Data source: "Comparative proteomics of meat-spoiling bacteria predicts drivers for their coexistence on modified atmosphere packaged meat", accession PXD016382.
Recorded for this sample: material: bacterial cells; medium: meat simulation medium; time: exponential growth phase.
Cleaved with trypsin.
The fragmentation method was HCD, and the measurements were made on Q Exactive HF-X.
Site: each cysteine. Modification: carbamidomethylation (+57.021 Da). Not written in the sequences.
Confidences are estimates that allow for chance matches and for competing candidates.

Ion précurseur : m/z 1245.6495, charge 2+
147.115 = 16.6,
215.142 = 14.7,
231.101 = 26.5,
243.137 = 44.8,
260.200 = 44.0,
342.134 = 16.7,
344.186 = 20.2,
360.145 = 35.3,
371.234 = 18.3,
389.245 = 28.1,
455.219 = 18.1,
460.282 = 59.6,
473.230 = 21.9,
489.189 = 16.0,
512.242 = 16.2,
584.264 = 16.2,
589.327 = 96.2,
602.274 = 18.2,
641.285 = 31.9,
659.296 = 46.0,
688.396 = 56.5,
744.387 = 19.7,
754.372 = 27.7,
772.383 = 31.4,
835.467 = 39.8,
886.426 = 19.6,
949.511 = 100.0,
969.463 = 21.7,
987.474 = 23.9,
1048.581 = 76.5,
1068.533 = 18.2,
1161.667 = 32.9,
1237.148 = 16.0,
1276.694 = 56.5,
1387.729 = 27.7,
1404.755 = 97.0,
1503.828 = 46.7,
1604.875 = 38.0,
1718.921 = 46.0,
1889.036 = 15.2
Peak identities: 949.511: y8; 1404.755: y12; 589.327: y5; 1048.581: y9; 460.282: y4; 688.396: y6; 1276.694: y11; 1503.828: y13; 659.296: b6; 1718.921: y15; 243.137: b2; 260.200: y2; 835.467: y7; 1604.875: y14; 360.145: ETE internal; 1161.667: y10; 641.285: b6-H2O; 772.383: b7; 389.245: y3; 754.372: b7-H2O; 1387.729: y12-NH3; 231.101: ET internal; 987.474: b9; 473.230: b4; 969.463: b9-H2O; 344.186: b3; 744.387: a7; 886.426: b8; 371.234: y3-H2O; 1068.533: b10-H2O; 602.274: b5; 455.219: b4-H2O; 342.134: ETE-H2O internal; 147.115: y1; 584.264: b5-H2O; 489.189: ETEE internal; 1237.148: p-NH3++; 1889.036: y17; 215.142: a2
Proposed peptides:
1. IETEEGLNTVQDIVNFVEAELK - 0.99
Mods: none
Molecular formula: C109H176N26O40
Mass error: +12.3 ppm
Intensity explained: 99%
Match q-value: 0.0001
Source protein: Acyl carrier protein (acpP, A0AAW9JRT9)
Location: 53-74
Observed mass: 2489.284 Da
Residues the ladder does not order: I1-E2